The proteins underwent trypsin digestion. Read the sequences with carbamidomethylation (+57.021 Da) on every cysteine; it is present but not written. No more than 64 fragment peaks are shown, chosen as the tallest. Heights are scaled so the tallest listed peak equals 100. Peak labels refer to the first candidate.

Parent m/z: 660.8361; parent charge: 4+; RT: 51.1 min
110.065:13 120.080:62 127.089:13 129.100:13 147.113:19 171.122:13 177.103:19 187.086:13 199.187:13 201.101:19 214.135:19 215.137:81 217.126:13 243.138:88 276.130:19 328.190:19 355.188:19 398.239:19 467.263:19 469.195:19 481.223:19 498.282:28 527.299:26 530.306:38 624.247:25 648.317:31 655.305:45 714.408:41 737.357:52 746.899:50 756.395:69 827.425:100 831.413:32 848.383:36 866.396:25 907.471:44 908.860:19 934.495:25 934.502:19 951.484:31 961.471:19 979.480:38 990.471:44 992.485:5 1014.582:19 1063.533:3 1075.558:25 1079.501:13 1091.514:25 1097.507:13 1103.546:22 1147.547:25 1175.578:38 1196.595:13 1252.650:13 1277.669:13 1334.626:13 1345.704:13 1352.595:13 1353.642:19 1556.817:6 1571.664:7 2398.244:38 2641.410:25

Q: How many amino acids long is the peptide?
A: 24 residues in total.

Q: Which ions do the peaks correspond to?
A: y_1 = 147.113 | y_6 = 756.395 | y_7 = 827.425 | y_8 = 990.471 | y_9 = 1091.514 | y_11 2+ = 648.317 | y_12 = 1352.595 | y_15 2+ = 831.413 | y_22 = 2398.244 | b_2 = 243.138 | b_8 = 866.396 | b_9 = 979.480 | b_11 = 1175.578 | b_13 = 1345.704 | b_14 2+ = 746.899 | b_17 2+ = 907.471 | y_1-H2O = 129.100 | y_12-H2O = 1334.626 | b_8-H2O = 848.383 | b_9-H2O = 961.471 | b_9-H2O 2+ = 481.223 | b_18-NH3 2+ = 934.495 | a_2 = 215.137 | a_9 = 951.484 | imm(F) = 120.080

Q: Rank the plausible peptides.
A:
* IELNDGHSIPVLGFGTYATEEHLK 99%

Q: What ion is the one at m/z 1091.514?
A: What appears at m/z 1091.514 is y_9, namely the last 9 residues (TYATEEHLK), charge 1+.

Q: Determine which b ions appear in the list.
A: b2, b8, b9, b11, b13, b14 and b17.

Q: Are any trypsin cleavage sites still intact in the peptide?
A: None present.